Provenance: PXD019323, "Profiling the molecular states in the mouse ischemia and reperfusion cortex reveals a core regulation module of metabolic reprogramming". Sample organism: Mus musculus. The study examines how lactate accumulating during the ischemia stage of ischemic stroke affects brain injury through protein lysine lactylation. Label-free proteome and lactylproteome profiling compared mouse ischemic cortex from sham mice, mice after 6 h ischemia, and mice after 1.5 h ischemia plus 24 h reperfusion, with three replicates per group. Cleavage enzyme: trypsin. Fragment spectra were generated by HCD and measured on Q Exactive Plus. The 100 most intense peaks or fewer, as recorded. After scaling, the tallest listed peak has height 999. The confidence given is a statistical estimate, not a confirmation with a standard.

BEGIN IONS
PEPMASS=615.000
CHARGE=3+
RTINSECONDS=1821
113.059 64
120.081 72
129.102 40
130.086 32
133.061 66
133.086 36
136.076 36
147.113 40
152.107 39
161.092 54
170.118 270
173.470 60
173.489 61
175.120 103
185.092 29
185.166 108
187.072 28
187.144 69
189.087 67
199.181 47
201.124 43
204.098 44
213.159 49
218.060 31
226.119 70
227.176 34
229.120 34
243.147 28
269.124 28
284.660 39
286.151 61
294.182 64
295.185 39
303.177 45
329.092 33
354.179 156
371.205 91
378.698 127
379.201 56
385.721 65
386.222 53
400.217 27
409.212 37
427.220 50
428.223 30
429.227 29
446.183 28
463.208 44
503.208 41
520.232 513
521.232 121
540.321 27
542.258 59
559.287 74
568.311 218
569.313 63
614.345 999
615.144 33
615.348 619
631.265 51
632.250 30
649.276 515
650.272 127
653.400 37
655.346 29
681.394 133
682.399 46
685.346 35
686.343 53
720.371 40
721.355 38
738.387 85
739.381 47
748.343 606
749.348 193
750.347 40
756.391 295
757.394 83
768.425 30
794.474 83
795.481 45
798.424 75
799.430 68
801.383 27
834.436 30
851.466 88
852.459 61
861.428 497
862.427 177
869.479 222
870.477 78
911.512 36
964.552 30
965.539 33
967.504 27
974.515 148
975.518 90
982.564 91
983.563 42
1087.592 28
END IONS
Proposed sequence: TSPQQK[hydroxyisobutyryl]LIIVEGC[Carbamidomethyl]QR
Confidence in the match: probable, 90%
Monoisotopic mass: 1841.9669 Da
Observed mass: 1841.978 Da
Peak assignments: a2 (161.09) | y1 (175.12) | internal SP (185.09) | internal IV-CO (185.17) | internal EG (187.07) | b2 (189.09) | internal LI-CO (199.18) | internal VE-CO (201.12) | internal IV (213.16) | internal GC[Carbamidomethyl] (218.06) | internal PQ (226.12) | internal LI (227.18) | internal VE (229.12) | y2-NH3 (286.15) | y2 (303.18) | internal PQQ (354.18) | b6^2+ (378.70) | b6^2+ 13C (379.20) | y3-NH3 (446.18) | y3 (463.21) | y4-NH3 (503.21) | y4 (520.23) | y4 13C (521.23) | b5 (542.26) | internal PQQK[hydroxyisobutyryl] (568.31) | internal PQQK[hydroxyisobutyryl] 13C (569.31) | y5-H2O (631.27) | y5-NH3 (632.25) | y5 (649.28) | internal PQQK[hydroxyisobutyryl]L (681.39) | internal PQQK[hydroxyisobutyryl]L 13C (682.40) | b6-H2O (738.39) | y6 (748.34) | y6 13C (749.35) | y6 13C2 (750.35) | b6 (756.39) | b6 13C (757.39) | internal PQQK[hydroxyisobutyryl]LI (794.47) | internal PQQK[hydroxyisobutyryl]LI 13C (795.48) | b7-H2O (851.47) | b7-NH3 (852.46) | y7 (861.43) | y7 13C (862.43) | b7 (869.48) | b7 13C (870.48) | b8-H2O (964.55) | b8-NH3 (965.54) | y8 (974.52) | y8 13C (975.52) | b8 (982.56) | b8 13C (983.56) | y9 (1087.59)